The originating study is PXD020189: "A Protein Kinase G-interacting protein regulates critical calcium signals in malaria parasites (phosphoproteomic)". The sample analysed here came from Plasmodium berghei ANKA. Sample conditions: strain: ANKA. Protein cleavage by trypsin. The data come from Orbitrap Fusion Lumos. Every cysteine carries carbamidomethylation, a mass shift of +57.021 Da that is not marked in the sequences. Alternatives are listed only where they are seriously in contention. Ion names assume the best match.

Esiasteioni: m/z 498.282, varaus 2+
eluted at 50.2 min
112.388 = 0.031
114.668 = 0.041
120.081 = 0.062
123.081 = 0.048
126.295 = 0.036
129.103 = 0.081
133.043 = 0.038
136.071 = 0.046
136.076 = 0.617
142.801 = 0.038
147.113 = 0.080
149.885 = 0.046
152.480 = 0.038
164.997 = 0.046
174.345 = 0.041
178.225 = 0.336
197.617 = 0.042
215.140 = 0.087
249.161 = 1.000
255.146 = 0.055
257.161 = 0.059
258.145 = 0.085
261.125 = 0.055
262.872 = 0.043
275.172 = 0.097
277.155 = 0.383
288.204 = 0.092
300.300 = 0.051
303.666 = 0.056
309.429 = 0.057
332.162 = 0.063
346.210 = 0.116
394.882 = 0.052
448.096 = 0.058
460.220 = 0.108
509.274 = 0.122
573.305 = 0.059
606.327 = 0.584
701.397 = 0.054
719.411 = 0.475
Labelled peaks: {"129.10": "y1-H2O+", "136.08": "Y immonium", "147.11": "y1+", "249.16": "a2+", "257.16": "y2-H2O+", "258.15": "y2-NH3+", "261.13": "internal PY", "275.17": "y2+", "277.16": "b2+", "303.67": "y5++", "332.16": "internal PYA", "346.21": "y3+", "460.22": "internal PYAQ", "509.27": "y4+", "606.33": "y5+", "719.41": "y6+"}
Call: YILPYAQK
Confidence: confident, 99%
Mods: none; Elemental formula: C49H74N10O12; Theoretical neutral mass: 994.5488 Da; Bonds covered: 6 of 7; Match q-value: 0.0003; Protein match: SCD domain-containing protein (PBANKA_1320200, A0A509ASA5); Taxon: Plasmodium berghei; Neutral mass: 994.549 Da